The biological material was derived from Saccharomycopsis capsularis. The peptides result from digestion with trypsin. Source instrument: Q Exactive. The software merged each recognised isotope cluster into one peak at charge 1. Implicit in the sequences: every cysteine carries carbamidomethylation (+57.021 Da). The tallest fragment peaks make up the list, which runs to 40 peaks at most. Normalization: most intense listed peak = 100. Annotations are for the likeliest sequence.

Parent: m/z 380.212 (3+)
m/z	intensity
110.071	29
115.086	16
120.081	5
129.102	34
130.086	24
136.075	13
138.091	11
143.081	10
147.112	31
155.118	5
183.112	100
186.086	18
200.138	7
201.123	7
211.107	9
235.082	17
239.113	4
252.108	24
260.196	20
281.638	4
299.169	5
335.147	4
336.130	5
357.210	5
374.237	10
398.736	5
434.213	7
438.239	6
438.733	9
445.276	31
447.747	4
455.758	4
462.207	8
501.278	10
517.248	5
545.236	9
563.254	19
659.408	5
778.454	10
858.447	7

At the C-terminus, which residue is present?
Lysine (K)

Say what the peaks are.
147.112	y1
260.196	y2
374.237	y3
445.276	y4
659.408	y6
398.736	y7++
455.758	y8++
129.102	y1-H2O
130.086	y1-NH3
357.210	y3-NH3
778.454	y7-H2O
211.107	b2-H2O
462.207	b4-H2O
563.254	b5-H2O
201.123	a2
299.169	int LAN
110.071	Imm-H

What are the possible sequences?
EVNHTLANLK
Confidence in the match: 99%